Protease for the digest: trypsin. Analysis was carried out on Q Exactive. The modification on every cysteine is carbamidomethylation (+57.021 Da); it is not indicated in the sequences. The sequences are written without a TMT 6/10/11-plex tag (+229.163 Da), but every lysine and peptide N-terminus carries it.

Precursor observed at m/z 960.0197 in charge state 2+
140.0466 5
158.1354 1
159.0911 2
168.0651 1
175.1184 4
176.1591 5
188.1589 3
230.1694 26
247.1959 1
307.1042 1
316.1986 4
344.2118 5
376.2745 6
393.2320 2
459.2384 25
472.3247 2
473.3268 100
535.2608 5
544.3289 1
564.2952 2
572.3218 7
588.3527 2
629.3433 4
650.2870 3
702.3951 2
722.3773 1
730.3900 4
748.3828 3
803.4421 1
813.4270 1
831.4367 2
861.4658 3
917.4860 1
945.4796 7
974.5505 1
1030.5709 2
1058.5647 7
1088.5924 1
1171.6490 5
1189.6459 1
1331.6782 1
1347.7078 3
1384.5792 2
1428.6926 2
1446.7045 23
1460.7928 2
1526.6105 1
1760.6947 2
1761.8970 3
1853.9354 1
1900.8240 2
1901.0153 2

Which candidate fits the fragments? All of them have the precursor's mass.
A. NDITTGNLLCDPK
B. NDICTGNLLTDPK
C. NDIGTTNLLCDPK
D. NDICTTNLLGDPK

C
The b and y ions that match come to 18 for A, 10 for B, 21 for C and 10 for D.

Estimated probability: 0.99
Assigned peaks:
mz,ion
376.2745,y1
473.3268,y2
588.3527,y3
748.3828,y4
861.4658,y5
974.5505,y6
1088.5924,y7
1189.6459,y8
1347.7078,y10
1460.7928,y11
344.2118,b1
459.2384,b2
572.3218,b3
629.3433,b4
730.3900,b5
831.4367,b6
945.4796,b7
1058.5647,b8
1171.6490,b9
1331.6782,b10
1446.7045,b11
813.4270,b6-H2O
1428.6926,b11-H2O
544.3289,a3
702.3951,a5
803.4421,a6
917.4860,a7
1030.5709,a8
230.1694,intact tag